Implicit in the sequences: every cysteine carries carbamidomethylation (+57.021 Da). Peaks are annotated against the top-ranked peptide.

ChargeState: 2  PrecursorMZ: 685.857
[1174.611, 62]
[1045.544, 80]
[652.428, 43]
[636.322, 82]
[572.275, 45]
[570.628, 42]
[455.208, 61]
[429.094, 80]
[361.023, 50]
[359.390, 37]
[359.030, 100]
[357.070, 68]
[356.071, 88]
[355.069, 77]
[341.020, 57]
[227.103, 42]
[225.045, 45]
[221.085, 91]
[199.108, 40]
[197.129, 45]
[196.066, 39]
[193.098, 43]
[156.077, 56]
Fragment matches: 1045.544 -> y9; 636.322 -> y11^2; 197.129 -> b2; 455.208 -> b4
Likeliest peptide: VPEEVAEELVEK
Probability correct: 75%
Next best: PVEEWLQEKGR (prob. 5%); none of these (prob. 20%)
More than one peptide fits the precursor and some of the fragments.
Measured neutral mass: 1369.699 Da

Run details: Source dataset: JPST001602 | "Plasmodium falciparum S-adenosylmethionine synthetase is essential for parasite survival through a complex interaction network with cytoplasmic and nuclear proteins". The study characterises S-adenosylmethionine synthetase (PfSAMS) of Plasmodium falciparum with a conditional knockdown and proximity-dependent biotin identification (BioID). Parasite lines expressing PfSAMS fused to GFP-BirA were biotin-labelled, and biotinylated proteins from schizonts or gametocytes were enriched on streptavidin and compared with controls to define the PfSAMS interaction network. Sample details: organism: Plasmodium falciparum; strain: NF54; extract: streptavidin pull-down of biotinylated proteins; method: nanoLC-MS/MS Orbitrap Exploris 480 DDA positive mode. Enzyme used for proteolysis: trypsin. Method used for fragmentation: HCD.